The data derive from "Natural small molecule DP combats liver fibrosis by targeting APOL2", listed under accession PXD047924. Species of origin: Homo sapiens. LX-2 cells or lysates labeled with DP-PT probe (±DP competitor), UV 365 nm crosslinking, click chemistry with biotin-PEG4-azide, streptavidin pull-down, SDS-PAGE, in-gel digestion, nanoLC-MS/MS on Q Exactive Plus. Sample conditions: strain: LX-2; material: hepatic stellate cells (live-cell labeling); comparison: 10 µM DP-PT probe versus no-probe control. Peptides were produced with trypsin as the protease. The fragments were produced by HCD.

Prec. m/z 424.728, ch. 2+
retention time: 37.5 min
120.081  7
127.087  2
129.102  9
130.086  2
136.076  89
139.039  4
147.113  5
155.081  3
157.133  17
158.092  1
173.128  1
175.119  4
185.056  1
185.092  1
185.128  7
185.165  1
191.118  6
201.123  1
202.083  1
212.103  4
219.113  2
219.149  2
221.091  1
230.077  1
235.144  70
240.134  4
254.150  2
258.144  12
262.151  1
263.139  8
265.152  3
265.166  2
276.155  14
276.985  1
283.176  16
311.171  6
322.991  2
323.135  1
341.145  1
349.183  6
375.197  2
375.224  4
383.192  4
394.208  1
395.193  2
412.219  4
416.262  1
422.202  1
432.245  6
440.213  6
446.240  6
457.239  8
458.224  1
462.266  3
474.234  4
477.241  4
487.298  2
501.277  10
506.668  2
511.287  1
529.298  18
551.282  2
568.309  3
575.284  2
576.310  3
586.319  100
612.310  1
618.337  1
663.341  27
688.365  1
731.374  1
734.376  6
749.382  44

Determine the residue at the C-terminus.
K, that is, lysine.

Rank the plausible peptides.
#1 VYGPGVEK	99%

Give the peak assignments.
internal GP-CO = 127.09, y1-H2O = 129.10, y1-NH3 = 130.09, imm Y = 136.08, y1 = 147.11, internal GP = 155.08, internal GPG = 212.10, internal YG = 221.09, a2 = 235.14, internal PGV = 254.15, y2-H2O = 258.14, b2 = 263.14, y5++ = 265.15, y2 = 276.16, internal GPGV = 311.17, y7++ = 375.20, y3 = 375.22, internal PGVE = 383.19, y4 = 432.25, a5 = 446.24, b5 = 474.23, y5-H2O = 511.29, y5 = 529.30, y6-H2O = 568.31, y6 = 586.32, y7-H2O = 731.37, y7 = 749.38

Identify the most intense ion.
mz=586.319; ion=y6; description=the last 6 residues (GPGVEK), charge 1+

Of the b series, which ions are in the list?
b2 and b5.

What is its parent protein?
Filamin-C (FLNC, Q14315), residues 769 to 776.